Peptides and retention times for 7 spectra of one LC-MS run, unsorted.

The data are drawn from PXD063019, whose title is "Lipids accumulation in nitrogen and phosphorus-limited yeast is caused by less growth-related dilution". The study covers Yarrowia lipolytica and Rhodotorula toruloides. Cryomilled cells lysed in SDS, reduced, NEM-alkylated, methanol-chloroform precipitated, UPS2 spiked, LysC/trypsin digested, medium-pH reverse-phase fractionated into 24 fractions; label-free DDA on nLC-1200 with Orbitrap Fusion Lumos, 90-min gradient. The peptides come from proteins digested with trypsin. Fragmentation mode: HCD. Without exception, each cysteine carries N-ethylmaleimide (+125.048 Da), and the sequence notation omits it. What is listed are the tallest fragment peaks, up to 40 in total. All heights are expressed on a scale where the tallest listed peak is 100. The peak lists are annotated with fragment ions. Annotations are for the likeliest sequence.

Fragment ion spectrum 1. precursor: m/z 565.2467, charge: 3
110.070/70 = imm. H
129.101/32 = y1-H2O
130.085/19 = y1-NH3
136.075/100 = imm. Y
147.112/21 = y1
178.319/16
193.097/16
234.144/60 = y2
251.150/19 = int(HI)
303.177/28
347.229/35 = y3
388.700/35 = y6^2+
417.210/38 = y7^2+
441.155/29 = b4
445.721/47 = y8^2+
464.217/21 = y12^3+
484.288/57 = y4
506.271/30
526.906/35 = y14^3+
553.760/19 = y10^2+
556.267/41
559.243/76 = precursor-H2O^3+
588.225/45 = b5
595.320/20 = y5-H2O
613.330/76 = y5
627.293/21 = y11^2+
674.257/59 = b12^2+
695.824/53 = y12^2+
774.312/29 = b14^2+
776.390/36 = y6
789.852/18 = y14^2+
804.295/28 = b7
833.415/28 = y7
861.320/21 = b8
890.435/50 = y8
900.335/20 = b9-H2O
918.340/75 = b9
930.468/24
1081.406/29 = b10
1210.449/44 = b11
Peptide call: DGMHFSEGGYEHISK [0.99]
tR = 39.0 min

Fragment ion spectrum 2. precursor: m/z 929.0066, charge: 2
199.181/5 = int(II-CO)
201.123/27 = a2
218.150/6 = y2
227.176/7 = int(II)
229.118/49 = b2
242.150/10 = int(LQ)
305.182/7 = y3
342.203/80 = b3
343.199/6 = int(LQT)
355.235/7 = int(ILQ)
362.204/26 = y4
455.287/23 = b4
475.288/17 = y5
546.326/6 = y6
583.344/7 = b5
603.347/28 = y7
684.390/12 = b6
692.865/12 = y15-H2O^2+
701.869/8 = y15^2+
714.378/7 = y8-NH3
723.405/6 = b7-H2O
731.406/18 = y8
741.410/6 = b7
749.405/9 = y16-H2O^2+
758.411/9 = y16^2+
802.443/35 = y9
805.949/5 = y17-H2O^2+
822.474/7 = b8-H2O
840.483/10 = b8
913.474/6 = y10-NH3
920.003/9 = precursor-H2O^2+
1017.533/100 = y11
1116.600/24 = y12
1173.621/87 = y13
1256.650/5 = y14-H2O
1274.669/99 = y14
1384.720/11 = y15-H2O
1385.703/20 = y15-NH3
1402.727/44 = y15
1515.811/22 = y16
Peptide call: DIILQTGVSQAQGALGSAK [0.99]
tR = 66.4 min

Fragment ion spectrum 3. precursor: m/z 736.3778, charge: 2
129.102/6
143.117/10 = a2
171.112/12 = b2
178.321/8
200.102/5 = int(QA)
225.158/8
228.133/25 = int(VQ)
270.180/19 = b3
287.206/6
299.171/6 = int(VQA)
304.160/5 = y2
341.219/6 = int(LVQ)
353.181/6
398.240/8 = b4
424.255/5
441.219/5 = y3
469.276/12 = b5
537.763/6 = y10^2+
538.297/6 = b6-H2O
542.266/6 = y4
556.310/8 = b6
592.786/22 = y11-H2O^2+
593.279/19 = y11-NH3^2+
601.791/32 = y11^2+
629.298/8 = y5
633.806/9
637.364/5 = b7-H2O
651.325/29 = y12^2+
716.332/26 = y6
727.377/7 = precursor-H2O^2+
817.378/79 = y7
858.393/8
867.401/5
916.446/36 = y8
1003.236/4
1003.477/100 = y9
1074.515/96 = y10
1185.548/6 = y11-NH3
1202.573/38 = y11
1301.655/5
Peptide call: GLVQASVTSSTHER [0.99]
tR = 29.4 min

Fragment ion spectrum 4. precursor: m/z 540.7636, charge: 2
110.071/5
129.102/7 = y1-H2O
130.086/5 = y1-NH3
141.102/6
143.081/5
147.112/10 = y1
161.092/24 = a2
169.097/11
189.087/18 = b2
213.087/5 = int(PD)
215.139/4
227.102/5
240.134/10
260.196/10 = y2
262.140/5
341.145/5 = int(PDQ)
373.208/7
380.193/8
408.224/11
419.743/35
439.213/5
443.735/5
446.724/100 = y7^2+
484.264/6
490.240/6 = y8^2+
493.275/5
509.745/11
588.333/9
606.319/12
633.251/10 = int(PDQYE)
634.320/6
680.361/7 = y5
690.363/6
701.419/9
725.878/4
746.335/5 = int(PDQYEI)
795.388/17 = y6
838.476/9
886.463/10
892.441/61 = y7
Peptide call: TSPDQYEIK [0.99]
Probable co-eluting peptide: LEHIVQVDK (2+), giving 262.140 [y2]; 380.193 [b3]; 493.275 [b4]; 588.333 [y5]; 701.419 [y6]; 838.476 [y7]
tR = 29.8 min

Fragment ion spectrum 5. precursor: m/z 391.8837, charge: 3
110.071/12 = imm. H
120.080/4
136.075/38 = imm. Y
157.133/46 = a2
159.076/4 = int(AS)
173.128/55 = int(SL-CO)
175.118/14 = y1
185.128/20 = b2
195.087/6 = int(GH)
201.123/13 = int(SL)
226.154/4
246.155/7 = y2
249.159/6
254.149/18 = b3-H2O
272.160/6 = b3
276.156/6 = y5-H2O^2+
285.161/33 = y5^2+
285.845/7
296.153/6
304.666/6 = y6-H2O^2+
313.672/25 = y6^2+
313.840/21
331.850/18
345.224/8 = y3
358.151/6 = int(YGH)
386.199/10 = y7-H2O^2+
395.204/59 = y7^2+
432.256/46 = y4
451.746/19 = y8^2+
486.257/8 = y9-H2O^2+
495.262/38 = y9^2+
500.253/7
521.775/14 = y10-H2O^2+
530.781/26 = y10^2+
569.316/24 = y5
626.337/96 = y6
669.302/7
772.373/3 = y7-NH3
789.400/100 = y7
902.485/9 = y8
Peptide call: LASLYGHSVAR [0.99]
tR = 32.6 min

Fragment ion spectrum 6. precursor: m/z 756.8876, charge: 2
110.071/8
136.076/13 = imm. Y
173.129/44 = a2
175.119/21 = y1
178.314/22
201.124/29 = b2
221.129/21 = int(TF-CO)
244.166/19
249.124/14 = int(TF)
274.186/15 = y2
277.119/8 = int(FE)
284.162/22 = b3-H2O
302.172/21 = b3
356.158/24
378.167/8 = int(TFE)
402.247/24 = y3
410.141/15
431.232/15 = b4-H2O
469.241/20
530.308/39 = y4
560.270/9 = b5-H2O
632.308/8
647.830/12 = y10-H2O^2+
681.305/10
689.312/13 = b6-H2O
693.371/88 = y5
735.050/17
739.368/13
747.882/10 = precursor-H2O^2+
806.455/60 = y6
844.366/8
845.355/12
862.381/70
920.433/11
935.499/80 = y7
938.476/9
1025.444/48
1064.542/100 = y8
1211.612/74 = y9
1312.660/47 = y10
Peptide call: SLTFEELYQQVR [0.99]
tR = 74.6 min

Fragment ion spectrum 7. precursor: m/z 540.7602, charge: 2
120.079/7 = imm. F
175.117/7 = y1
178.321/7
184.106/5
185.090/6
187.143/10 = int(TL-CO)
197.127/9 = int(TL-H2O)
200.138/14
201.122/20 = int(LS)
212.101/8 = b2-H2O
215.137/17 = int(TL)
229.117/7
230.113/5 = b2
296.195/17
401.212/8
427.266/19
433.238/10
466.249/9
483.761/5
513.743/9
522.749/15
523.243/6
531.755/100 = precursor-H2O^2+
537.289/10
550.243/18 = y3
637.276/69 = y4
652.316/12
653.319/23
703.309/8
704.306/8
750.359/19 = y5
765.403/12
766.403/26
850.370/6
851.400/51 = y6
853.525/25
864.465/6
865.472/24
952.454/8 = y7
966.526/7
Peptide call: QTTLSFCR [0.99]
tR = 54.6 min